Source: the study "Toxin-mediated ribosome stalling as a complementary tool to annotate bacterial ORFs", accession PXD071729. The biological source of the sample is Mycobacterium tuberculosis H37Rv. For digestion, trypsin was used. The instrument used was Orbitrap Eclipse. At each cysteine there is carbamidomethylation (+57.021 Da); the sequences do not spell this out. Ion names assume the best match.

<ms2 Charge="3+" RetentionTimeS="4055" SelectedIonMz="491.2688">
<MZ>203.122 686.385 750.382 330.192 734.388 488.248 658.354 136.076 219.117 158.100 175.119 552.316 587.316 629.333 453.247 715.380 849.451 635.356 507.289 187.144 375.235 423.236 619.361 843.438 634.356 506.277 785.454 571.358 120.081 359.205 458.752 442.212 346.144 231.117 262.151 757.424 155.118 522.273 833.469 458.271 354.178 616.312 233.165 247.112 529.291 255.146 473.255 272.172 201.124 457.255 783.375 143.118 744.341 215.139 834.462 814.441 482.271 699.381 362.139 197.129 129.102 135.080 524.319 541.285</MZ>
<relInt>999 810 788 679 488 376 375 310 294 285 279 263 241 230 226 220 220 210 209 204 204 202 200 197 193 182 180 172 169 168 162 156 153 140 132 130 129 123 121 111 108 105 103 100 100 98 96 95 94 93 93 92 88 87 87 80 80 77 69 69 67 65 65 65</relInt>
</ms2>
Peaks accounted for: 136.076 (Y immonium), 175.119 (y1), 197.129 (b2), 255.146 (y2-NH3), 272.172 (y2), 354.178 (internal-PAGQ), 359.205 (y3), 453.247 (b5), 488.248 (y4), 524.319 (a6), 552.316 (b6), 587.316 (y5), 616.312 (internal-PAGQVY), 629.333 (y12-H2O 2+), 658.354 (y6), 715.380 (b7), 757.424 (y7), 814.441 (b8)
What it could be: {"VPAGQVYVAVESPR": "99%"}
PTMs: none | Calculated mass: 1470.7831 Da | Mass error: +1.0 ppm | Backbone bonds with an ion: 10 of 13 | Protein: NADH-quinone oxidoreductase subunit D (nuoD, P9WJH5) | Protein's organism: Mycobacterium tuberculosis | Measured neutral mass: 1470.785 Da | Residues the ladder does not order: V1-P2, A3-Q5
Probably mixed in: MVDLM[Oxidation]ISR, 2+, precursor 490.75. Ions: 231.117 (b2), 262.151 (y2), 346.144 (b3), 375.235 (y3), 522.273 (y4), 635.356 (y5), 750.382 (y6), 849.451 (y7)